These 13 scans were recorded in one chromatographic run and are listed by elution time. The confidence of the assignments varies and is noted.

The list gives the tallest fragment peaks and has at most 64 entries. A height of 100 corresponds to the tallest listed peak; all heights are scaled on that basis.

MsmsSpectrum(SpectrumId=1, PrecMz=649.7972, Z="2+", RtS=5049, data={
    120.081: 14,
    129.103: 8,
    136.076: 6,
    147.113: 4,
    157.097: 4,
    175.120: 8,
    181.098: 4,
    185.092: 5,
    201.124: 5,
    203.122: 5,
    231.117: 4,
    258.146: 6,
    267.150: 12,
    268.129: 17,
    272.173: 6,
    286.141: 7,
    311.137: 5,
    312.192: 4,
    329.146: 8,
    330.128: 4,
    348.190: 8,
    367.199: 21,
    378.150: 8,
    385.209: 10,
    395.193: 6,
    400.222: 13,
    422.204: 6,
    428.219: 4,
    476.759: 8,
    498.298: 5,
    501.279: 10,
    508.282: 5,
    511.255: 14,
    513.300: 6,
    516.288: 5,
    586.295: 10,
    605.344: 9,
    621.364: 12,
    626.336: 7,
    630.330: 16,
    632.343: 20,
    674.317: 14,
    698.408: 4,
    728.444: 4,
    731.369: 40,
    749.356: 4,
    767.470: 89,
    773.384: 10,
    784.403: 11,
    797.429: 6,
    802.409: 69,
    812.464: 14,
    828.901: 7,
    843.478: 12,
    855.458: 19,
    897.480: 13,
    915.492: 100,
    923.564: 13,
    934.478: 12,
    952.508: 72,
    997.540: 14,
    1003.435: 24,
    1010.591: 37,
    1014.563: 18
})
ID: FFDDVYYSNK selected as M+1 - 0.90
Fragment assignments:
immonium F: 120.08
y1-18: 129.10
immonium Y: 136.08
y1: 147.11
a2: 267.15
y5-17^2: 329.15
y3: 348.19
y4: 511.26
y5: 674.32
y6: 773.38
y8: 1003.44

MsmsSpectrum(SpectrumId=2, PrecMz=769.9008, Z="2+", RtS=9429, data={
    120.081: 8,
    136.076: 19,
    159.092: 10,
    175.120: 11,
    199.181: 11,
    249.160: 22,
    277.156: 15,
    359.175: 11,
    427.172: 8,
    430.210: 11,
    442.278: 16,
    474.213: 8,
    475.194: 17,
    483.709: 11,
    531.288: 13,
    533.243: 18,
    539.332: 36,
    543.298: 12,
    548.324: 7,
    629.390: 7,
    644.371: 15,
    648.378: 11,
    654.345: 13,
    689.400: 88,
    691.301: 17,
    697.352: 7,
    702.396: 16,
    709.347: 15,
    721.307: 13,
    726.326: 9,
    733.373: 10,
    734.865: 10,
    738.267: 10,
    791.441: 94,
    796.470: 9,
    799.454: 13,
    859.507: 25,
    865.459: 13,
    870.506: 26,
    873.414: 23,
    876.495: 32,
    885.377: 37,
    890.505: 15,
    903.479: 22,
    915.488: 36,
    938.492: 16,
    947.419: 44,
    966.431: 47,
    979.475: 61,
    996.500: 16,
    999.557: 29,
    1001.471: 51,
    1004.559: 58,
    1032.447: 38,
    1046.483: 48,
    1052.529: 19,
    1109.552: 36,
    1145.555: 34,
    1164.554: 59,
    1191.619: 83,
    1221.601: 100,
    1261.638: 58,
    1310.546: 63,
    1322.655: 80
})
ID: LTTGC(cam)NVFLNELR selected as M+2 - 0.99
Fragment assignments:
immonium F: 120.08
y1: 175.12
y4: 531.29
b5: 533.24
y5: 644.37
y6: 791.44
y7: 890.51
y8: 1004.56
y10: 1221.60
y11: 1322.66

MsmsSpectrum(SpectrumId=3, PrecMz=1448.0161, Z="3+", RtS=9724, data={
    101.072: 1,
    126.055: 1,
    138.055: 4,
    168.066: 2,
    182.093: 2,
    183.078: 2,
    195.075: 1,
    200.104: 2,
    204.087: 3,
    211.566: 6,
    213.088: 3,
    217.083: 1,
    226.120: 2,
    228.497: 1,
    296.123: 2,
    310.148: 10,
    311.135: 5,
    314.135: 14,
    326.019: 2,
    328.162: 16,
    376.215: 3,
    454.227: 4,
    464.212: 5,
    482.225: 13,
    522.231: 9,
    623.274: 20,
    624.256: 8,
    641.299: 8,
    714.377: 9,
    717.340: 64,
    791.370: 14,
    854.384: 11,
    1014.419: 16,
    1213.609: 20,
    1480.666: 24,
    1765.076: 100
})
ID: QAQPDTPAPPPASEEQVESAEEAPEKLDEALETHPEDTQK selected as M+3 - 0.60
Fragment assignments:
a1: 101.07
b2-18: 182.09
b2-17: 183.08
b2: 200.10
int(PD): 213.09
int(DT): 217.08
int(QP): 226.12
int(PDT-18): 296.12
b3-18: 310.15
b3-17: 311.14
int(PDT): 314.14
b3: 328.16
y3: 376.22
int(PDTPA): 482.23
b5-18: 522.23
b6-18: 623.27
b6-17: 624.26
b6: 641.30
y6: 717.34
b8-18: 791.37
y7: 854.38

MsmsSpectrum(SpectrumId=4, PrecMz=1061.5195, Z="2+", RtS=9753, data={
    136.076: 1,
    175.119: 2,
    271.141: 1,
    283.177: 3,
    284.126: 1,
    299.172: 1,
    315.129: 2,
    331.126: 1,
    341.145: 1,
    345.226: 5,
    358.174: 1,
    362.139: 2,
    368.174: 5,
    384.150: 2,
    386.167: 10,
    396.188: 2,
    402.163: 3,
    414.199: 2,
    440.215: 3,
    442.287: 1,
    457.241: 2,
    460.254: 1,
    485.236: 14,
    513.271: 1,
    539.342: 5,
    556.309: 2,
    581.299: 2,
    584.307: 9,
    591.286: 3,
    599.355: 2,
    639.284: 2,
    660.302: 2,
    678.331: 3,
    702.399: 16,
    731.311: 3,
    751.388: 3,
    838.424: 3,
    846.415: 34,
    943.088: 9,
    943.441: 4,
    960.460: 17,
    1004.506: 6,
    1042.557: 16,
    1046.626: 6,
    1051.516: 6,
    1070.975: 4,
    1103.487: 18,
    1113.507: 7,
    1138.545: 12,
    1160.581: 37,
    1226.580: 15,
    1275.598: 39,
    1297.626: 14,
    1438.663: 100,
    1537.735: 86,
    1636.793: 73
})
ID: DAAGAVVVYDVTNPASMDAVR selected as M+1 - 0.99
Fragment assignments:
immonium Y: 136.08
y1: 175.12
int(AAGA): 271.14
int(AGAV): 299.17
b4: 315.13
y3: 345.23
a5: 358.17
b5: 386.17
a6: 457.24
y4: 460.25
b6: 485.24
a7: 556.31
b7: 584.31
y5: 591.29
y6: 678.33
y8: 846.42
b10-18: 943.44
y9: 960.46
y11: 1160.58
y13: 1438.66
y14: 1537.74
y15: 1636.79

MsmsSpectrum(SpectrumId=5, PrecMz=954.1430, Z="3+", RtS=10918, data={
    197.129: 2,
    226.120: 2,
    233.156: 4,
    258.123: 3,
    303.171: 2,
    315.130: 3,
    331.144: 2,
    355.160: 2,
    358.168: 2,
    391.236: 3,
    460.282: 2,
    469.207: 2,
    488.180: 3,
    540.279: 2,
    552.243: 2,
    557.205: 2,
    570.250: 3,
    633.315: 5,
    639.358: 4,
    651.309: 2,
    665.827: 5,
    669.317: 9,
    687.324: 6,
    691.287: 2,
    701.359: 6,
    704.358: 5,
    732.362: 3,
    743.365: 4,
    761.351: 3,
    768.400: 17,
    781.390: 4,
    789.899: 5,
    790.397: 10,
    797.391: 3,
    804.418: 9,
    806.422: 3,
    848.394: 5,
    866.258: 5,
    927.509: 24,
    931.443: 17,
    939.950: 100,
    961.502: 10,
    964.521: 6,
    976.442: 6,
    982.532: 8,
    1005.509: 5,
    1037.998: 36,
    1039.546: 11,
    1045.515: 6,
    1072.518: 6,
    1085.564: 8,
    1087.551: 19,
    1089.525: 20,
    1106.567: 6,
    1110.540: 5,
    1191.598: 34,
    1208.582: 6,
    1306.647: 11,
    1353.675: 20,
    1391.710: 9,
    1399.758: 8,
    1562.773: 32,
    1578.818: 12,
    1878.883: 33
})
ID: SAAGAETVVPVPSMGDSITEGSLNEWKK - 0.90
Fragment assignments:
int(VP): 197.13
b5: 358.17
b6-18: 469.21
int(PSMGD): 488.18
b7-18: 570.25
b8-18: 669.32
b8: 687.32
b9-18: 768.40
y17-17^2: 931.44
y17^2: 939.95
y8: 961.50
b11-18: 964.52
b11: 982.53
y19^2: 1038.00
y20^2: 1087.55
y10: 1191.60
y12: 1391.71
y17: 1878.88

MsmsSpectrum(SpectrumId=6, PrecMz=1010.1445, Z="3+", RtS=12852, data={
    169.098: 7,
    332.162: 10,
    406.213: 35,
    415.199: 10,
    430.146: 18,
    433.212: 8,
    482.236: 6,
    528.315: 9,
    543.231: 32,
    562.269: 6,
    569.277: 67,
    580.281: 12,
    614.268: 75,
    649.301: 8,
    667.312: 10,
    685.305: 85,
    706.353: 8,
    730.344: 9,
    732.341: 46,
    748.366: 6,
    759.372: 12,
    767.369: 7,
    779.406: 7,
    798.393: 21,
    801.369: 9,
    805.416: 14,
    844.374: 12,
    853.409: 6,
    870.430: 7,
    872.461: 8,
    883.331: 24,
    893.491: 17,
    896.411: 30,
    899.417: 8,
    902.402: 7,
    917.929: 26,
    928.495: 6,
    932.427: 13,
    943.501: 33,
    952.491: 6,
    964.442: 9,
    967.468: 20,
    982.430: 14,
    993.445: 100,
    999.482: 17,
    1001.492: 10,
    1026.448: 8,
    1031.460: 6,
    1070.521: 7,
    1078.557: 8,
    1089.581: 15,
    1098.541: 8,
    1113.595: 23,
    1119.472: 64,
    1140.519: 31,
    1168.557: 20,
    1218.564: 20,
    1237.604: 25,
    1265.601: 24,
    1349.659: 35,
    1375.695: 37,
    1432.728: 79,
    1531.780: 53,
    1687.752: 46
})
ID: VLPAYTFSVSEFPEKDVHVC(triox)YYC(cam)VK - 0.40
Fragment assignments:
int(PAY): 332.16
y3: 406.21
int(PAYT): 433.21
y4: 569.28
int(PAYTF): 580.28
int(PAYTFS): 667.31
int(PEKDVH): 706.35
y5: 732.34
y13^2: 844.37
y6: 883.33
y15^2: 982.43
y8: 1119.47
b20-17^2: 1140.52
y13: 1687.75

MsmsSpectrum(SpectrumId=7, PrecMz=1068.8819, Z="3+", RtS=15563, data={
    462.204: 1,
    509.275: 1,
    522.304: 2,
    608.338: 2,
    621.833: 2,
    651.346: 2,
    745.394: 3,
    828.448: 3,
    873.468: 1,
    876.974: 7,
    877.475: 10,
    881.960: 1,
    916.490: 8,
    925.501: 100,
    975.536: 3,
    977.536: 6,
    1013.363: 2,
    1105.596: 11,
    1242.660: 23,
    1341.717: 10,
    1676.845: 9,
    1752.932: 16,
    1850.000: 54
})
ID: W(diox)GSTAFSNM(ox)LIVPPGSGIVHQVNLEYLAR - 0.35
Fragment assignments:
int(SNM(ox)L): 462.20
int(PPGSGI): 509.28
y4: 522.30
y10^2: 621.83
y5: 651.35
y15^2: 828.45
y16^2: 876.97
y16^2+i: 877.48
y17-18^2: 916.49
y17^2: 925.50
y8: 977.54
b9-17: 1013.36
y9: 1105.60
y10: 1242.66
y11: 1341.72
y16: 1752.93
y17: 1850.00

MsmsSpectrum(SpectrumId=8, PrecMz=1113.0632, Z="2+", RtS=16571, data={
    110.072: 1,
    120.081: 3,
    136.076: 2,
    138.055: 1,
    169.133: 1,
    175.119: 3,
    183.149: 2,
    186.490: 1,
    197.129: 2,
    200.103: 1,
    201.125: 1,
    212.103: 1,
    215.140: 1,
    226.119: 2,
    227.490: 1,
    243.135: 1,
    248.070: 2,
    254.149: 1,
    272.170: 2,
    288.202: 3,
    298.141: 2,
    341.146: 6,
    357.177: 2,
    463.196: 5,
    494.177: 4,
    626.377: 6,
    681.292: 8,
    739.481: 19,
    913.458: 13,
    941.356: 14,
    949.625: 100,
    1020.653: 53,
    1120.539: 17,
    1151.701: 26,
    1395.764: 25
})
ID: SC(cam)QPQDLDEMAPLPLLQLR selected as M+1 - 0.90
Fragment assignments:
y1: 175.12
int(QP): 226.12
b2: 248.07
y2: 288.20
int(PQD): 341.15
int(QDL): 357.18
y6: 739.48
y8: 949.63
y9: 1020.65
y10: 1151.70
y12: 1395.76

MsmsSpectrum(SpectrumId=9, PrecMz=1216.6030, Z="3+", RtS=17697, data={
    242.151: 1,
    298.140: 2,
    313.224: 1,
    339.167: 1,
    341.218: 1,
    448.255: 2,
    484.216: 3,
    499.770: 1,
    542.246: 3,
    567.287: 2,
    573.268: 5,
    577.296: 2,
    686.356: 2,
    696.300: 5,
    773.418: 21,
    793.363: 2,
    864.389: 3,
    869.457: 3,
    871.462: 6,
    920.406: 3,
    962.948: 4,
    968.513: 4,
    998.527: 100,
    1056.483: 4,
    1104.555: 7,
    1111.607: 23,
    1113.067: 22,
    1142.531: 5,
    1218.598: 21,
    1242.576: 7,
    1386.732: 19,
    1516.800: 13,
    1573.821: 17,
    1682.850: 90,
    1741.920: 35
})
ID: LAGVPTVEDPDFLEEGMYPAEFQLPQPVESSVR selected as M+1 - 0.90
Fragment assignments:
b3: 242.15
int(PAE): 298.14
a4: 313.22
b4: 341.22
y4: 448.26
y9^2: 499.77
int(PTVED): 542.25
int(PAEFQ): 573.27
y5: 577.30
int(PAEFQL): 686.36
y7: 773.42
y9: 998.53
y10: 1111.61
y12: 1386.73

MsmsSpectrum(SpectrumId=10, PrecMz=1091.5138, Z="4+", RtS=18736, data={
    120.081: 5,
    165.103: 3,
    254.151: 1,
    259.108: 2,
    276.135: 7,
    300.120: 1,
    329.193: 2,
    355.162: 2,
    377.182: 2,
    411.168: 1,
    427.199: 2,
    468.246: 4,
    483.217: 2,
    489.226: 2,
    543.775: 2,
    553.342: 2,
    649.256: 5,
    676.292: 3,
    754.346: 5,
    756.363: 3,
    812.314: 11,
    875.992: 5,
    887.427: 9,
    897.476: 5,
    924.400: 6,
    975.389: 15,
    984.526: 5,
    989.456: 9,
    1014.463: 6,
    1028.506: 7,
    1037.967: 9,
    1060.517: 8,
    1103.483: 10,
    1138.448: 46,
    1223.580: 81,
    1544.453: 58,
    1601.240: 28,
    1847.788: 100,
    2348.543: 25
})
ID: FQTSETPAGELISLDKYFEMVKPEQQNIYYYC(cam)C(cam)PGR selected as M+1 - 0.90
Fragment assignments:
immonium F: 120.08
y3^2: 165.10
b2-17: 259.11
b2: 276.14
y3: 329.19
int(PEQ): 355.16
b3: 377.18
int(PAGEL): 468.25
int(PEQQ): 483.22
y4: 489.23
y5: 649.26
b6-18: 676.29
y6: 812.31
y14^2: 924.40
y7: 975.39
y16^2: 1037.97
y17^2: 1103.48
y8: 1138.45
y30^3: 1223.58
y25^2: 1601.24
y14: 1847.79

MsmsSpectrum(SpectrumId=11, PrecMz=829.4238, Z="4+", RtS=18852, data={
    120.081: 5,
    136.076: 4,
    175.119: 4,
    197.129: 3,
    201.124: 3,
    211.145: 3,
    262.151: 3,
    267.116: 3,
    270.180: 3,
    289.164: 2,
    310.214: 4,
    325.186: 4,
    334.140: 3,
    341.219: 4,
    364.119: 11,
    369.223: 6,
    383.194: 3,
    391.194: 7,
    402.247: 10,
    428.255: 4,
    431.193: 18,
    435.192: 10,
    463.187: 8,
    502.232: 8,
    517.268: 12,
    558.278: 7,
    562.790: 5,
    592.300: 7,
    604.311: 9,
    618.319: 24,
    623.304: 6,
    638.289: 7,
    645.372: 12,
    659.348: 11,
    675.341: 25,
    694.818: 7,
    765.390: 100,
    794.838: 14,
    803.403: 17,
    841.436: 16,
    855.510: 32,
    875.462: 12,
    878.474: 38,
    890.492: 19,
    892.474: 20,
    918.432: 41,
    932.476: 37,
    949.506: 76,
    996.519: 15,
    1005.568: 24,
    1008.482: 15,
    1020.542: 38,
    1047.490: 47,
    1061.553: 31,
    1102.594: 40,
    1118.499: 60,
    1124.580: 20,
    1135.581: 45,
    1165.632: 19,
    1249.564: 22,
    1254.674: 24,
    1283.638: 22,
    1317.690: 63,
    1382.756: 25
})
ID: TM(ox)DVPPTIHVPLPPTSYPAFDAAIFTDIGGR selected as M+2 - 0.90
Fragment assignments:
immonium F: 120.08
immonium Y: 136.08
y1: 175.12
int(VP): 197.13
int(PL): 211.15
y3: 289.16
int(VPL): 310.21
int(AFD): 334.14
b3: 364.12
y7^2: 383.19
y4: 402.25
int(PAFD): 431.19
a4: 435.19
b4: 463.19
int(PAFDA): 502.23
y5: 517.27
y6: 618.32
int(PPTIHV): 645.37
b12^2: 659.35
y7: 765.39
b16-18^2: 841.44
y8: 878.47
y9-17: 932.48
y9: 949.51
b9: 1008.48
y10: 1020.54
y11: 1135.58
b12: 1317.69

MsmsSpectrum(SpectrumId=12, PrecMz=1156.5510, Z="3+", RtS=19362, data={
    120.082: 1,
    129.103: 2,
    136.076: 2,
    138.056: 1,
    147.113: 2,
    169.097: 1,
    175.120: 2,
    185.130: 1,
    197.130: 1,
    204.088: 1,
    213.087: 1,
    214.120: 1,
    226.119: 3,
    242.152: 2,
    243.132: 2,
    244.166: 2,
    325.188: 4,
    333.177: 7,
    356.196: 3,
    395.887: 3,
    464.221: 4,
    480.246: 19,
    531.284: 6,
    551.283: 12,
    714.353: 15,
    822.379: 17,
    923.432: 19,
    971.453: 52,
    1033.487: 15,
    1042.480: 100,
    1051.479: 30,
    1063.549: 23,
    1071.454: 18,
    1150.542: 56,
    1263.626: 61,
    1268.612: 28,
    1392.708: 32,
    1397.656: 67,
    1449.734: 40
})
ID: SDVSPQHATQVLEGYESQLNQLAEQYAFGEK selected as M+1 - 0.65 / SDVSPQHATQVLEGYESQ(deam)LNQLAEQYAFGEK - 0.15 / SDVSPQHATQVLEGYESQLN(deam)QLAEQYAFGEK - 0.05
Either deamidation, or the instrument picked a heavier isotope.
Fragment assignments (first sequence):
immonium F: 120.08
y1-18: 129.10
immonium Y: 136.08
y1: 147.11
int(LA): 185.13
int(PQ): 226.12
int(QL): 242.15
int(LE): 243.13
y3: 333.18
int(QLN): 356.20
y4: 480.25
y5: 551.28
y6: 714.35
b8: 822.38
b9: 923.43
y8: 971.45
b10-18: 1033.49
y9: 1042.48
b10: 1051.48
b11: 1150.54
b12: 1263.63
y12: 1397.66

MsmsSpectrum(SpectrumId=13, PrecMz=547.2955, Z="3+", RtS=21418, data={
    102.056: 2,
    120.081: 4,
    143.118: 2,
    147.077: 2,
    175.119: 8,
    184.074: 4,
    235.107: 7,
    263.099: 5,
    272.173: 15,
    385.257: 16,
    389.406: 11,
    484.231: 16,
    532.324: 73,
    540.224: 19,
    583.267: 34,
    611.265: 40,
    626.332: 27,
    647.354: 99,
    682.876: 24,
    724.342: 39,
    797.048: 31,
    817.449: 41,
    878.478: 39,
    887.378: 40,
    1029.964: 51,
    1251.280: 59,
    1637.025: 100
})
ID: SSVLEAIVGLDFLPR plus an aluminium ion in place of three protons (+23.958 Da), site not determined - 0.90
Fragment assignments:
immonium F: 120.08
a2: 147.08
y1: 175.12
y2: 272.17
y3: 385.26
y4: 532.32
b5: 540.22
a6: 583.27
b6: 611.27
y5: 647.35
b7: 724.34
y7: 817.45

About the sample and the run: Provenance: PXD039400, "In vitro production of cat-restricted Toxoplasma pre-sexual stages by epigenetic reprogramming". Organisms in this study: Homo sapiens and Toxoplasma gondii RH. Sample details: strain: RH AP2XII-1 mAID / AP2XI-2 mAID; material: infected human foreskin fibroblast cells; genotype: AP2XII-1 and AP2XI-2 conditional double knockdown (auxin-inducible degron); treatment: indole-3-acetic acid (AP2 depletion); time: 48 h; medium: DMEM with 10% fetal bovine serum. The proteins underwent trypsin digestion. Data were collected on Q Exactive HF.